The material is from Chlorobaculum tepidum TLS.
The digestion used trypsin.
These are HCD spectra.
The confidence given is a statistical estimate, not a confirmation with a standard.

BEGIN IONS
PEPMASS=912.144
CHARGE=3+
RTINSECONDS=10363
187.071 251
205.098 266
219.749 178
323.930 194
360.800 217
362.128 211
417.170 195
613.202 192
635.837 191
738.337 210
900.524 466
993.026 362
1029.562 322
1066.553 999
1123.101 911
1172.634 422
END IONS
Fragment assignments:
187.071,internal GE
205.098,b2
900.524,y9
993.026,y18^2+
1029.562,y10
1066.553,y19^2+
1123.101,y20^2+
1172.634,y21^2+
Interpretation: GFGEVLFLNERNEVTEGAISNVLAR, strong
Modifications: none; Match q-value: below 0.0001; From protein: Para-aminobenzoate synthetase, putative (CT1712, Q8KBS1); Neutral mass: 2733.410 Da; Order not fixed by the main ion series: G1-F2, G3-E4, L8-T15, G17-R25